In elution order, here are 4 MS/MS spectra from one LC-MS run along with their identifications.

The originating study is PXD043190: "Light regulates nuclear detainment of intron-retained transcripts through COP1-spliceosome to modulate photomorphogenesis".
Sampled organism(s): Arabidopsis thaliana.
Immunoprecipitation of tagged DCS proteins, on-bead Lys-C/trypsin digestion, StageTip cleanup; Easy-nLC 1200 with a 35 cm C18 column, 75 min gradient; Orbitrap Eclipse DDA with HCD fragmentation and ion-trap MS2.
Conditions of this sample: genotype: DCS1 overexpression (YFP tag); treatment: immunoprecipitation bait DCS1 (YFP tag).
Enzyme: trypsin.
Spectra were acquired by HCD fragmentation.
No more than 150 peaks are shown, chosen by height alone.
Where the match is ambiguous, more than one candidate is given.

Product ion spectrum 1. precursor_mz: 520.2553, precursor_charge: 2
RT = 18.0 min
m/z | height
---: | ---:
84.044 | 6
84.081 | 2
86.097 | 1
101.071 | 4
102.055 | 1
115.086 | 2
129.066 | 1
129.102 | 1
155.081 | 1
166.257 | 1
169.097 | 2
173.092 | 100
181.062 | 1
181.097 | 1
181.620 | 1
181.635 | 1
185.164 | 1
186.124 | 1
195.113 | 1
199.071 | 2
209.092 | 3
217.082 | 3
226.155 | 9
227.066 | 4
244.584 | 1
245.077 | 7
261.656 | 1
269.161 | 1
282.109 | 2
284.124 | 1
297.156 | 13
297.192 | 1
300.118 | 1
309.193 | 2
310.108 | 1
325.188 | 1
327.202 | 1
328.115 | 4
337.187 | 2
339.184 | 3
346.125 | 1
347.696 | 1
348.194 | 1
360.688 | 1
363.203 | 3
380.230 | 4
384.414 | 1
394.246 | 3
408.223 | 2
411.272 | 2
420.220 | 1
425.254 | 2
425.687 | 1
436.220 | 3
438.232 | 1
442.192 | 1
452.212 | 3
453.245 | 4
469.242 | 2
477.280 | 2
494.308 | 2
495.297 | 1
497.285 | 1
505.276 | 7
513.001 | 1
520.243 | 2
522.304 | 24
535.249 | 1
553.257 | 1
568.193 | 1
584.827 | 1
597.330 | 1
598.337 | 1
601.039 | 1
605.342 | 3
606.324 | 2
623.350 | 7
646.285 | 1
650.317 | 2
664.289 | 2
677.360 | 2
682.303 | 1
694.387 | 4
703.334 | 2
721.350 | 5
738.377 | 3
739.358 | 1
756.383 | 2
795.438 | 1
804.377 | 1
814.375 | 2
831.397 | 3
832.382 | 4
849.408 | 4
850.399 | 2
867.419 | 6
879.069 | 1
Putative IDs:
1. EDTPKPAQPG (prob. 0.99)
Ion assignments: 173.092 [y(2) +PG] | 469.242 [y(5) +PAQ] | 597.330 [y(6) +K] | 694.387 [y(7) +P] | 347.696 [y(7)^2] | 795.438 [y(8) +T] | 245.077 [b(2) +ED] | 346.125 [b(3) +T] | 739.358 [b(7)] | 867.419 [b(8) +Q] | 155.081 [y(2)-18] | 284.124 [y(3)-17] | 452.212 [y(5)-17] | 677.360 [y(7)-17] | 339.184 [y(7)-17^2] | 227.066 [b(2)-18] | 328.115 [b(3)-18] | 553.257 [b(5)-18] | 650.317 [b(6)-18] | 721.350 [b(7)-18] | 849.408 [b(8)-18] | 850.399 [b(8)-17] | 102.055 [a(1)] | 217.082 [a(2)] | 169.097 [int PA] | 226.155 [int PK] | 297.156 [int PAQ] | 297.192 [int KPA] | 309.193 [int TPK-18] | 327.202 [int TPK] | 394.246 [int PKPA] | 425.254 [int KPAQ] | 522.304 [int PKPAQ] | 84.044 [imm. E-18] | 84.081 [imm. K-17] | 101.071 [imm. Q]

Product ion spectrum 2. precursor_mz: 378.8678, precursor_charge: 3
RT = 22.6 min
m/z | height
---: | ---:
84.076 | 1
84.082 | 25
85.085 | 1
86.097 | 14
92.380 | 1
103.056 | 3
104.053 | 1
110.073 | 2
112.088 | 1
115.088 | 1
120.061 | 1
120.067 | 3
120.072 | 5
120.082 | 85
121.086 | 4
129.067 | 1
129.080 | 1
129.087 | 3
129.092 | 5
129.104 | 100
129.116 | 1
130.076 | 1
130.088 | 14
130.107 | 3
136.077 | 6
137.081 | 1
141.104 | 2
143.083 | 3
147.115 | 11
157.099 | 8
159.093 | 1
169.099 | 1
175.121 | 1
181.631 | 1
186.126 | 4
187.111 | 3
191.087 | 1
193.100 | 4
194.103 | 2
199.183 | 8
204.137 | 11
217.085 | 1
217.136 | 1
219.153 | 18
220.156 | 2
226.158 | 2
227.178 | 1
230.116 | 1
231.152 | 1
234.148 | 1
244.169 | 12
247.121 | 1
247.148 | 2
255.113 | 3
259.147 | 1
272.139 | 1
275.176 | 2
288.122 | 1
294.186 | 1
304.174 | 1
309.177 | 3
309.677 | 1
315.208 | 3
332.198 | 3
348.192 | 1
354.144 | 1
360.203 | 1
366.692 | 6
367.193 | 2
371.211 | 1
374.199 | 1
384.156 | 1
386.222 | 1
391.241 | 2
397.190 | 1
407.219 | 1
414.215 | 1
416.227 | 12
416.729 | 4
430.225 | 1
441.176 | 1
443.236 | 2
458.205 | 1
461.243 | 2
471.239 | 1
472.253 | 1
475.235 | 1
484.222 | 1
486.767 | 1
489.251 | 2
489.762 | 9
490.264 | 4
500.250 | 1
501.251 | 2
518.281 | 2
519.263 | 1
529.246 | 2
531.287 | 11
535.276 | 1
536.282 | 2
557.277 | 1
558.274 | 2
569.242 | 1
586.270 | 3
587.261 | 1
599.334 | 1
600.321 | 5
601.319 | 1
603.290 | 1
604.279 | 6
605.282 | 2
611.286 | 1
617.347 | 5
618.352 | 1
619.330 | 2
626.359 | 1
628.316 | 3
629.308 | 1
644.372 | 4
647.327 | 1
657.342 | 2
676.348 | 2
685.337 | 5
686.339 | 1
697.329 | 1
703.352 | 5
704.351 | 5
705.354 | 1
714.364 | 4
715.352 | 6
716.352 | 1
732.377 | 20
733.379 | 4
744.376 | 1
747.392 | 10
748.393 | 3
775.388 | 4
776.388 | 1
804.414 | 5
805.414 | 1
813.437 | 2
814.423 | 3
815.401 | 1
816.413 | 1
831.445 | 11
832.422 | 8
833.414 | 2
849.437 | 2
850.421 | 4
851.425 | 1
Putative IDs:
1. GVFVDREGAGK (prob. 0.99)
Ion assignments: 147.115 [y(1) +K] | 204.137 [y(2) +G] | 275.176 [y(3) +A] | 332.198 [y(4) +G] | 461.243 [y(5) +E] | 617.347 [y(6) +R] | 309.177 [y(6)^2] | 732.377 [y(7) +D] | 366.692 [y(7)^2] | 831.445 [y(8) +V] | 416.227 [y(8)^2] | 489.762 [y(9)^2 +F] | 157.099 [b(2) +GV] | 304.174 [b(3) +F] | 130.088 [y(1)-17] | 186.126 [y(2)-18] | 187.111 [y(2)-17] | 443.236 [y(5)-18] | 599.334 [y(6)-18] | 600.321 [y(6)-17] | 714.364 [y(7)-18] | 715.352 [y(7)-17] | 813.437 [y(8)-18] | 814.423 [y(8)-17] | 407.219 [y(8)-18^2] | 657.342 [b(6)-17] | 129.104 [a(2)] | 129.067 [int GA] | 219.153 [int VF-28] | 247.148 [int VF] | 272.139 [int DR] | 371.211 [int VDR] | 414.215 [int REGA] | 458.205 [int DREG] | 518.281 [int FVDR] | 84.082 [imm. K-17] | 112.088 [imm. R-17] | 120.082 [imm. F] | 129.116 [imm. R] | 85.085 [imm. K-17 M+1] | 121.086 [imm. F M+1] | 220.156 [int VF-28 M+1] | 309.677 [y(6)^2 M+1] | 367.193 [y(7)^2 M+1] | 416.729 [y(8)^2 M+1] | 490.264 [y(9)^2 M+1] | 601.319 [y(6)-17 M+1] | 618.352 [y(6) M+1] | 716.352 [y(7)-17 M+1] | 733.379 [y(7) M+1]

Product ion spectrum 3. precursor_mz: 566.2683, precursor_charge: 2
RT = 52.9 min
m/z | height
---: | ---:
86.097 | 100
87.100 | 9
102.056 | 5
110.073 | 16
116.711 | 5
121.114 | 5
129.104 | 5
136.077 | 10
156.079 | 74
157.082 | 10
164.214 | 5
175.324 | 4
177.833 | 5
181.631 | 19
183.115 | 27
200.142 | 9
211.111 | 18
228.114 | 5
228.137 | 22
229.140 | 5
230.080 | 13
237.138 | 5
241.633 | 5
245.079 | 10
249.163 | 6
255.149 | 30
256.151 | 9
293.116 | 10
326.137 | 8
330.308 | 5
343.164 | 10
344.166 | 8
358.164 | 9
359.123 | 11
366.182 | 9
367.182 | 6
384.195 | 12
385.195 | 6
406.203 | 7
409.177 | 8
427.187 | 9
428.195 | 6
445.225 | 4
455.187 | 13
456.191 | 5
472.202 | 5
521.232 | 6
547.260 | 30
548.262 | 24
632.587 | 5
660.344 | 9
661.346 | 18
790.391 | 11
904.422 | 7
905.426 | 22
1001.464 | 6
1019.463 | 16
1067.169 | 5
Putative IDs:
1. LNDELYEVH (prob. 0.99)
Ion assignments: 156.079 [y(1) +H] | 255.149 [y(2) +V] | 384.195 [y(3) +E] | 547.260 [y(4) +Y] | 660.344 [y(5) +L] | 904.422 [y(7) +DE] | 228.137 [b(2) +LN] | 343.164 [b(3) +D] | 472.202 [b(4) +E] | 237.138 [y(2)-18] | 366.182 [y(3)-18] | 211.111 [b(2)-17] | 326.137 [b(3)-17] | 455.187 [b(4)-17] | 200.142 [a(2)] | 230.080 [int ND] | 245.079 [int DE] | 293.116 [int YE] | 358.164 [int DEL] | 359.123 [int NDE] | 406.203 [int ELY] | 521.232 [int DELY] | 86.097 [imm. L/I] | 102.056 [imm. E] | 110.073 [imm. H] | 136.077 [imm. Y] | 87.100 [imm. L/I M+1] | 157.082 [y(1) M+1] | 229.140 [b(2) M+1] | 256.151 [y(2) M+1] | 385.195 [y(3) M+1] | 456.191 [b(4)-17 M+1]

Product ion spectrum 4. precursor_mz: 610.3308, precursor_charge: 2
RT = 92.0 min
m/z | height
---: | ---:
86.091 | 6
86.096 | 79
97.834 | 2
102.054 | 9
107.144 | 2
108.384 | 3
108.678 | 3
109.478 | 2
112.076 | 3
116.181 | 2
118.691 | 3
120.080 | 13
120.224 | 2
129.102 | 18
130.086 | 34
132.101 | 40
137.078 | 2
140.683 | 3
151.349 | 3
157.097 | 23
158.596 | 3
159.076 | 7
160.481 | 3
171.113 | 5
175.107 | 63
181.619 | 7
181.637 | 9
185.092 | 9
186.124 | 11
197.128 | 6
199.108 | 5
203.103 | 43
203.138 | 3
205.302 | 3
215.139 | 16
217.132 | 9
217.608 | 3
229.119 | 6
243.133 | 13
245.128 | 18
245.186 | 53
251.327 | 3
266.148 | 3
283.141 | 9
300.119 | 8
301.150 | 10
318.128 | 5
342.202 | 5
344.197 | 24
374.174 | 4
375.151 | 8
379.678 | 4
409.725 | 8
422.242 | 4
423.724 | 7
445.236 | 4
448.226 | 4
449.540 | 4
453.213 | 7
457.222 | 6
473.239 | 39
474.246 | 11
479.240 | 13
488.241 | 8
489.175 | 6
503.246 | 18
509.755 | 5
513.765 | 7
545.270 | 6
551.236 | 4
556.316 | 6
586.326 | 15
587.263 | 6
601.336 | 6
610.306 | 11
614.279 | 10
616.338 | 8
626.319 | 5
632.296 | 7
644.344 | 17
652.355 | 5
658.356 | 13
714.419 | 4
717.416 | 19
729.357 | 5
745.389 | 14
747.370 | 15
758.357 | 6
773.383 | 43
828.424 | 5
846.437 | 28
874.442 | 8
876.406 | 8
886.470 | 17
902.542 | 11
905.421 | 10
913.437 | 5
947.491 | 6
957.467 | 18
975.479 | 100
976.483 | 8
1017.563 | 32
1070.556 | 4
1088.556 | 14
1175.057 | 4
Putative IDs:
1. TTDGKPFVELL (prob. 0.99)
Ion assignments: 132.101 [y(1) +L] | 245.186 [y(2) +L] | 717.416 [y(6)] | 902.542 [y(8) +GK] | 1017.563 [y(9) +D] | 203.103 [b(2) +TT] | 318.128 [b(3) +D] | 375.151 [b(4) +G] | 503.246 [b(5) +K] | 747.370 [b(7) +PF] | 846.437 [b(8) +V] | 423.724 [b(8)^2] | 975.479 [b(9) +E] | 488.241 [b(9)^2] | 1088.556 [b(10) +L] | 185.092 [b(2)-18] | 300.119 [b(3)-18] | 729.357 [b(7)-18] | 828.424 [b(8)-18] | 957.467 [b(9)-18] | 479.240 [b(9)-18^2] | 1070.556 [b(10)-18] | 175.107 [a(2)] | 601.336 [p-18^2] | 186.124 [int GK] | 215.139 [int EL-28] | 217.132 [int PF-28] | 229.119 [int VE] | 243.133 [int EL] | 245.128 [int PF] | 301.150 [int DGK] | 342.202 [int VEL] | 344.197 [int PFV] | 473.239 [int PFVE] | 586.326 [int PFVEL] | 86.096 [imm. L/I] | 102.054 [imm. E] | 120.080 [imm. F] | 474.246 [int PFVE M+1] | 976.483 [b(9) M+1]